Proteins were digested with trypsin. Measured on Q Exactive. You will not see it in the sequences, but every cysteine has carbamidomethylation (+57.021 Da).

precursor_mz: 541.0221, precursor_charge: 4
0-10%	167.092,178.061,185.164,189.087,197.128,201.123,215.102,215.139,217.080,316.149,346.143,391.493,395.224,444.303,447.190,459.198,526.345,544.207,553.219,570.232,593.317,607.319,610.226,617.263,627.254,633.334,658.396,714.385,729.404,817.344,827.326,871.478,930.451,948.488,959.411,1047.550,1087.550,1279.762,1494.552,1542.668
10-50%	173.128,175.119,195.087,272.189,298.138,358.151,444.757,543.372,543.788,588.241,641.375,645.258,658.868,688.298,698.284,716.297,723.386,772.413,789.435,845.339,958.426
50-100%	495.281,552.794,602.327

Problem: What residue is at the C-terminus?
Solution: Arginine (R)

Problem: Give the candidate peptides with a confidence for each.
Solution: GHYTEGAELVDTVMDVIRR
Probability correct: 0.99

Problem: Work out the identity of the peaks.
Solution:
- 175.119: y1 +R
- 444.303: y3 +IR
- 543.372: y4 +V
- 272.189: y4++
- 658.396: y5 +D
- 789.435: y6 +M
- 395.224: y6++
- 444.757: y7++ +V
- 495.281: y8++ +T
- 552.794: y9++ +D
- 602.327: y10++ +V
- 658.868: y11++ +L
- 723.386: y12++ +E
- 195.087: b2 +GH
- 358.151: b3 +Y
- 459.198: b4 +T
- 588.241: b5 +E
- 645.258: b6 +G
- 716.297: b7 +A
- 845.339: b8 +E
- 958.426: b9 +L
- 526.345: y4-NH3
- 641.375: y5-NH3
- 772.413: y6-NH3
- 871.478: y7-NH3
- 1087.550: y9-NH3
- 543.788: y9-H2O++
- 593.317: y10-H2O++
- 714.385: y12-H2O++
- 570.232: b5-H2O
- 627.254: b6-H2O
- 698.284: b7-H2O
- 827.326: b8-H2O
- 167.092: a2
- 617.263: a6
- 688.298: a7
- 817.344: a8
- 173.128: int TV-CO
- 189.087: int DT-CO
- 201.123: int TV
- 215.102: int VD
- 217.080: int DT
- 298.138: int VDT-H2O
- 316.149: int VDT
- 346.143: int VMD
- 447.190: int DTVM

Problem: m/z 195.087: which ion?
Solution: m/z 195.087 is labelled b2, which refers to the first 2 residues (GH), charge 1+.

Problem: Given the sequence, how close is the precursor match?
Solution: With a calculated m/z of 541.0231, the error comes to -1.9 ppm.

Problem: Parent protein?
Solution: Tubulin beta chain (MEDL_33542, A0A8S3SMY1), residues 104 to 122.

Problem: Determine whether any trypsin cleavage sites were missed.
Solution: 1, on the C-terminal side of R18.